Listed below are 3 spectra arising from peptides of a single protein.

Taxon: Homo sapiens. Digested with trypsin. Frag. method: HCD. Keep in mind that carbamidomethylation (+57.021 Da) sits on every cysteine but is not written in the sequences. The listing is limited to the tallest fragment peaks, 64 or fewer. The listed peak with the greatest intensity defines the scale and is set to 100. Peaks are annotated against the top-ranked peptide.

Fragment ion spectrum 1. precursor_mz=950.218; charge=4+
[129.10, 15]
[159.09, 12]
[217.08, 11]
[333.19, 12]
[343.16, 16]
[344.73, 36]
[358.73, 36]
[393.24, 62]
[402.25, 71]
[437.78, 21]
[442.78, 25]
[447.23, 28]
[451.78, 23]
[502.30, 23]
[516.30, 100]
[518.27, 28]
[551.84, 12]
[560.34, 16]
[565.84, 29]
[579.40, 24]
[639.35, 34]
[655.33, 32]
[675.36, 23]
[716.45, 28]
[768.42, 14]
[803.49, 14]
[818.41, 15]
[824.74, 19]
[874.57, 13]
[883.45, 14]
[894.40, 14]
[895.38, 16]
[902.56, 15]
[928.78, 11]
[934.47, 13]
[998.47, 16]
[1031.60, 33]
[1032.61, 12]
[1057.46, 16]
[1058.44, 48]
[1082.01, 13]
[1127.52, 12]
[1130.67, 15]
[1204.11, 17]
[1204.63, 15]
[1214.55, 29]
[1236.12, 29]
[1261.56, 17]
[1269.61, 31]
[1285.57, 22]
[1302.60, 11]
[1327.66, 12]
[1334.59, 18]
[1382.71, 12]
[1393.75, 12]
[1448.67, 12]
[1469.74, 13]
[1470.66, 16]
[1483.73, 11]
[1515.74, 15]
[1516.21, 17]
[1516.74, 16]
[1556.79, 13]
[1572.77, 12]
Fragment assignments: {"y1-H2O": 129.10, "immonium W": 159.09, "int SE": 217.08, "y2": 333.19, "b6^2": 358.73, "b7-H2O^2": 393.24, "b7^2": 402.25, "b8-H2O^2": 442.78, "y3": 447.23, "b8^2": 451.78, "b9^2": 516.30, "y4": 518.27, "b10^2": 565.84, "b5": 579.40, "b11^2": 639.35, "y5": 655.33, "b6": 716.45, "y6": 768.42, "b7": 803.49, "a8": 874.57, "y7": 883.45, "b8": 902.56, "y8": 998.47, "b9": 1031.60, "y9": 1127.52, "b10": 1130.67, "y10": 1214.55, "b21^2": 1236.12, "b23-NH3^2": 1327.66, "y22^2": 1334.59, "y24^2": 1448.67, "b26^2": 1515.74}
Best hit: LVRPLHSVEVM[Oxidation]ETETARFETEISEDDIHANWK, probability 99%

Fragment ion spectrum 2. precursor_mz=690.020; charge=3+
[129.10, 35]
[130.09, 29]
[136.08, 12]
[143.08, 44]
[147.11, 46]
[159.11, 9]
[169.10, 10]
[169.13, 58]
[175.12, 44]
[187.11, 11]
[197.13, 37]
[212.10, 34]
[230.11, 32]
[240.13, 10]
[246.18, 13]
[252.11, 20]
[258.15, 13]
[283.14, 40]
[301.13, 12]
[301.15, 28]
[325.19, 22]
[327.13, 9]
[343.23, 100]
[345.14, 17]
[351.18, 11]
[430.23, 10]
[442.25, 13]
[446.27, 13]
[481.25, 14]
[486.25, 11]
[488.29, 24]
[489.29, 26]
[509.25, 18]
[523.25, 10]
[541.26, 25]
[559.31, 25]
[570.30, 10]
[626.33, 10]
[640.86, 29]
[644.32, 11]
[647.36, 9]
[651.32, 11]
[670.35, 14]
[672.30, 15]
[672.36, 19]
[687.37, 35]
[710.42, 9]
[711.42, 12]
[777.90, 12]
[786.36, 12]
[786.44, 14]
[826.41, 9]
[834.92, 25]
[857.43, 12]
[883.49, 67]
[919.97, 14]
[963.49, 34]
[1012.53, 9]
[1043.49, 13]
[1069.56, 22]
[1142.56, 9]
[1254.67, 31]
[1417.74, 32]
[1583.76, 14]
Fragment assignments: {"y1-H2O": 129.10, "y1-NH3": 130.09, "immonium Y": 136.08, "b1": 143.08, "y1": 147.11, "int PV-CO": 169.13, "int PV": 197.13, "b2-H2O": 212.10, "b2": 230.11, "int SAV-H2O": 240.13, "y2": 246.18, "int NH": 252.11, "int SAV": 258.15, "b3-H2O": 283.14, "int HY": 301.13, "b3": 301.15, "int PVQ": 325.19, "int QSE-H2O": 327.13, "y3": 343.23, "int QSE": 345.14, "int VNH": 351.18, "y8^2": 442.25, "int HYGK": 486.25, "int PVQSE": 541.26, "y5": 559.31, "b6": 651.32, "y6-NH3": 670.35, "y6": 687.37, "y14^2": 777.90, "y7": 786.44, "y15-NH3^2": 826.41, "y15^2": 834.92, "y8": 883.49, "y17^2": 919.97, "y18^2": 963.49, "y9": 1012.53, "y10": 1069.56, "y12": 1254.67, "y13": 1417.74}
Best hit: [Carbamyl]-VSAVNHYGKGEPVQSEPVK, probability 99%

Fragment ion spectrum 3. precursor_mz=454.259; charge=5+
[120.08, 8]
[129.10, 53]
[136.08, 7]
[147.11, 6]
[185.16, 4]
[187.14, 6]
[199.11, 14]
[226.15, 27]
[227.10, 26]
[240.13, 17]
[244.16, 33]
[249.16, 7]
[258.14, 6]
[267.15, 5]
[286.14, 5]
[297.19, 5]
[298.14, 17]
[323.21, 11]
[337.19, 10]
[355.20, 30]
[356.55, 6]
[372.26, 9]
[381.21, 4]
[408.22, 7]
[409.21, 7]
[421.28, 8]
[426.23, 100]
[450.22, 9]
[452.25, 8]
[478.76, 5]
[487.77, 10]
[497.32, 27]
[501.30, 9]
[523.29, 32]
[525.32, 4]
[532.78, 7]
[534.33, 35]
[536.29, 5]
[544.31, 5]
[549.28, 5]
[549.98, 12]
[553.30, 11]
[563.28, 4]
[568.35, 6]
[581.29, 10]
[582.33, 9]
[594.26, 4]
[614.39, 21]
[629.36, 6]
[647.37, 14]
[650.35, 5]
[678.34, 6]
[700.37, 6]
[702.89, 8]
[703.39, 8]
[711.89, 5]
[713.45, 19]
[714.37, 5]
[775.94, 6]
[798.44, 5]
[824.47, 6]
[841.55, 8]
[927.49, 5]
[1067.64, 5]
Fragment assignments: {"y1-H2O": 129.10, "y1": 147.11, "int PE-CO": 199.11, "b2": 226.15, "int PE": 227.10, "int KE-H2O": 240.13, "y2": 244.16, "int KE": 258.14, "int PEA": 298.14, "int PPK": 323.21, "b3-H2O": 337.19, "b3": 355.20, "y9^3": 356.55, "y3": 372.26, "b4-H2O": 408.22, "b4-NH3": 409.21, "y7^2": 421.28, "b4": 426.23, "int PPKE": 452.25, "b9-H2O^2": 478.76, "b9^2": 487.77, "y4": 501.30, "b5": 523.29, "y9-H2O^2": 525.32, "y9^2": 534.33, "b10^2": 536.29, "y14^3": 549.98, "int PKEPE": 581.29, "y15^3": 582.33, "y5": 614.39, "y11^2": 647.37, "int PPKEPE": 678.34, "b7-NH3": 700.37, "y12-H2O^2": 702.89, "y12-H2O^2+i": 703.39, "y12^2": 711.89, "y6": 713.45, "y13^2": 775.94, "y14^2": 824.47, "y7": 841.55, "y9": 1067.64}
Best hit: KPEAPPPKEPEPEKVIEKPK, probability 99%

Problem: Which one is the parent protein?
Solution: Titin (TTN, Q8WZ42).